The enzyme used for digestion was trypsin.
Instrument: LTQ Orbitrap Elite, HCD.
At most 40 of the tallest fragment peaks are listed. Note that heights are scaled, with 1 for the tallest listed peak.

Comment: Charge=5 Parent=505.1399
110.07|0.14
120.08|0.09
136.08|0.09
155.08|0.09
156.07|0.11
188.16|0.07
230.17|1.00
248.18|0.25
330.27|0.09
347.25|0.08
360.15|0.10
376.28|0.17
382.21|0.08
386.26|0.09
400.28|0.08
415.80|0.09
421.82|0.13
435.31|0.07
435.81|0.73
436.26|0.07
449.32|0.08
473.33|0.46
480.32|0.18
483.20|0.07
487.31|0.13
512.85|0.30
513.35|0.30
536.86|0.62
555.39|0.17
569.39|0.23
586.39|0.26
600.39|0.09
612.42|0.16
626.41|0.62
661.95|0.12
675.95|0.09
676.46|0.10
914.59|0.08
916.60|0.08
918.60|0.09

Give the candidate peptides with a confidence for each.
[TMT6plex]-GLLK[TMT6plex]PGLNVVLEK[TMT6plex]PK[TMT6plex]
Match probability: 0.99

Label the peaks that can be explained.
230.17 [tag ion] | 435.81 [b4++] | 536.86 [y5++] | 626.41 [b8++] | 473.33 [y2] | 513.35 [b6++ iso1] | 512.85 [b6++] | 586.39 [y6++] | 569.39 [b7++] | 480.32 [y4++] | 376.28 [y1] | 487.31 [internal EK[TMT6plex]] | 676.46 [b9++ iso1] | 675.95 [b9++] | 415.80 [y3++] | 155.08 [internal PG] | 600.39 [internal LEK[TMT6plex]] | 400.28 [b2] | 382.21 [internal PGLN]

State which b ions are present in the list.
b2, b4, b6, b7, b8 and b9.

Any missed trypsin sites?
Count: 0.

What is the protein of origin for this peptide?
Probable rRNA-processing protein EBP2 (Ebna1bp2, Q9D903), residues 30 to 44.